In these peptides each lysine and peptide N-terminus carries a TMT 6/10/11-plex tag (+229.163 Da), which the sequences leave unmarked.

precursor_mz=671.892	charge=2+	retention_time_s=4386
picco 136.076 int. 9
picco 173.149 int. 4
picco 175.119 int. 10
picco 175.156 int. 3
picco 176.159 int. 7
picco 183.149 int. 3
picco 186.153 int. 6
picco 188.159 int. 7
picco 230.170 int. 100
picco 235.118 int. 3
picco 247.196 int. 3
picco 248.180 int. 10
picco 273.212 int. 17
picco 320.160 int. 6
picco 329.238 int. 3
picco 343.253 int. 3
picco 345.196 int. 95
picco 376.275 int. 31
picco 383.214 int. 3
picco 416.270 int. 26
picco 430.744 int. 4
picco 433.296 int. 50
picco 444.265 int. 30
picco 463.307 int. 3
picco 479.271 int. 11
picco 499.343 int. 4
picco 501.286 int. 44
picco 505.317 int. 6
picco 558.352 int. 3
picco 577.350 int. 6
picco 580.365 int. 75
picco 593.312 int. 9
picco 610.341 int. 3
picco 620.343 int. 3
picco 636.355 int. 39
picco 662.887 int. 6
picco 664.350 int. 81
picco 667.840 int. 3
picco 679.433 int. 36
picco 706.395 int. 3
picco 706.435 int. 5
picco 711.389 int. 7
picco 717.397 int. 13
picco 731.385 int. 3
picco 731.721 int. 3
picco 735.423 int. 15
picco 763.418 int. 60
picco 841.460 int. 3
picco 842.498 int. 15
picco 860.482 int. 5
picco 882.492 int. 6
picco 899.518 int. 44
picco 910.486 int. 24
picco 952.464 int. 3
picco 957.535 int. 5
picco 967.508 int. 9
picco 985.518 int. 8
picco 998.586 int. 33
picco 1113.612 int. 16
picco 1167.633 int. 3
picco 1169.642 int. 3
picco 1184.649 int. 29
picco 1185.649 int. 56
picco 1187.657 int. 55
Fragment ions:
mz,ion
376.275,y1 +K
433.296,y2 +G
580.365,y3 +F
679.433,y4 +V
842.498,y5 +Y
899.518,y6 +G
998.586,y7 +V
345.196,b1 +D
444.265,b2 +V
501.286,b3 +G
664.350,b4 +Y
763.418,b5 +V
910.486,b6 +F
967.508,b7 +G
882.492,y6-NH3
416.270,a2
636.355,a4
735.423,a5
662.887,prec-H2O++
320.160,internal-VGY
136.076,imm Y
230.170,tag ion
Candidate sequences:
1) DVGYVFGK (prob. 99%)
Formula: C58[13C]8H101N11[15N]2O16
Monoisotopic mass: 1341.7698 Da
Matched intensity: 70%
Backbone bonds with an ion: 7 of 7
Protein match: Neuropathy target esterase sws (sws, Q9U969)
Residues: 1215-1222
Protein's organism: Drosophila melanogaster
Precursor neutral mass: 1341.769 Da

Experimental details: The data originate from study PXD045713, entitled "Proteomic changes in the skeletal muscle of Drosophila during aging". Species of origin: Drosophila melanogaster. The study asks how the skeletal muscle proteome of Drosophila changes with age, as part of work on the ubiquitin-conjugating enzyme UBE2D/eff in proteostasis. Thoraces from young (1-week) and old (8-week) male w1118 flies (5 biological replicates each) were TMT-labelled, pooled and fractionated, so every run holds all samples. Experimental condition: run type: fraction series; strain: w1118; material: thorax (skeletal muscle), male; mixed conditions: age 1 week and 8 weeks; fraction: 1. Protease for the digest: trypsin. Instrument and fragmentation method: Orbitrap Fusion, HCD.